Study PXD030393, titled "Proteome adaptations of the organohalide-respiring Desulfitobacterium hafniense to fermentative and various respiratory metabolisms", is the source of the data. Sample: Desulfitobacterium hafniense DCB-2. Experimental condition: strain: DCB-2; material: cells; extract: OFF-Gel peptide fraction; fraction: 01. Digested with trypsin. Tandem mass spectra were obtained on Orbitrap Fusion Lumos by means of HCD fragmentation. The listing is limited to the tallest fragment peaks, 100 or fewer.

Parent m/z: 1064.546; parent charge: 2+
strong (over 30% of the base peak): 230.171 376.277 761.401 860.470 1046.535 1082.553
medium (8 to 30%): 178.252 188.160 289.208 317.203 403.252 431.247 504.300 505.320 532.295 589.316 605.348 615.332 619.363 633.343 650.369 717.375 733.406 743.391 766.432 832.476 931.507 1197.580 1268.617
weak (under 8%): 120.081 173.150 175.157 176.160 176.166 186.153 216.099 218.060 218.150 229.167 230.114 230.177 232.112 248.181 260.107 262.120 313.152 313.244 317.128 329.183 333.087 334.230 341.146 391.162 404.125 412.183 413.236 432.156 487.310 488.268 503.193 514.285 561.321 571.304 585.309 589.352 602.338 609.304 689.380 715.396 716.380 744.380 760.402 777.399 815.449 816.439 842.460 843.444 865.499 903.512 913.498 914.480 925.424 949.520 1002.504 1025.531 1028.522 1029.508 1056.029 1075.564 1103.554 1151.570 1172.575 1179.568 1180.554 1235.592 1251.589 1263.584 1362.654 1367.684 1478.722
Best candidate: [+229.1629]-SNTTQVAN[+0.9840]GC[+57.0215]VFNEK[+229.1629]
How sure: 0.99
PTMs: a TMT 6/10/11-plex tag on the N-terminus, deamidation on N8, carbamidomethylation on C10 and a TMT 6/10/11-plex tag on K15
Calculated mass: 2127.0672 Da
Explained intensity: 83%
Backbone bonds with an ion: 14 of 14
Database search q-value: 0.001
Protein match: Global transcriptional regulator CodY (codY, B8FRG7)
Observed mass: 2127.077 Da
Order not shown by the fragments: none
Ion assignments:
mz,ion
120.081,F immonium
216.099,int NT
218.060,int GC[+57.0215]
230.114,int TQ
230.171,whole tag
232.112,int C[+57.0215]V-CO
260.107,int C[+57.0215]V
262.120,int FN
289.208,a1
317.128,int GC[+57.0215]V
317.203,b1
329.183,int TQV
333.087,int N[+0.9840]GC[+57.0215]
376.277,y1
391.162,int FNE
403.252,a2
404.125,int AN[+0.9840]GC[+57.0215]
413.236,b2-H2O
431.247,b2
432.156,int N[+0.9840]GC[+57.0215]V
487.310,y2-H2O
504.300,a3
505.320,y2
514.285,b3-H2O
532.295,b3
602.338,y3-NH3
605.348,a4
615.332,b4-H2O
619.363,y3
633.343,b4
733.406,a5
743.391,b5-H2O
744.380,b5-NH3
761.401,b5
766.432,y4
832.476,a6
842.460,b6-H2O
843.444,b6-NH3
860.470,b6
865.499,y5
903.512,a7
913.498,b7-H2O
914.480,b7-NH3
931.507,b7
1025.531,y6
1028.522,b8-H2O
1029.508,b8-NH3
1046.535,b8
1056.029,precursor-NH3^2
1075.564,a9
1082.553,y7
1103.554,b9
1179.568,y8-H2O
1180.554,y8-NH3
1197.580,y8
1235.592,a10
1251.589,y9-NH3
1263.584,b10
1268.617,y9
1362.654,b11
1367.684,y10
1478.722,y11-NH3